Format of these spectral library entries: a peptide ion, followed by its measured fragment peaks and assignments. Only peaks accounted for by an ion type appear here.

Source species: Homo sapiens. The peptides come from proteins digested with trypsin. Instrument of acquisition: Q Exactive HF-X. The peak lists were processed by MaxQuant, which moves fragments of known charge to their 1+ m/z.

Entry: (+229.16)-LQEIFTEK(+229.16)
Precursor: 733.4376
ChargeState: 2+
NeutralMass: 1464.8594
data:
  101.071: 10  # imm Q
  102.055: 5  # imm E
  120.081: 78  # imm F
  230.170: 100  # tag ion
  315.259: 12  # a1
  343.254: 18  # b1
  376.275: 30  # y1
  471.317: 20  # b2
  505.316: 7  # y2
  572.361: 7  # a3
  600.355: 18  # b3
  606.367: 6  # y3
  685.447: 3  # a4
  713.441: 10  # b4
  753.435: 11  # y4
  860.508: 6  # b5
  866.519: 6  # y5
  995.561: 3  # y6
  1090.601: 3  # b7
  1123.620: 7  # y7
  1465.867: 67  # p
Assignment confidence: 0.99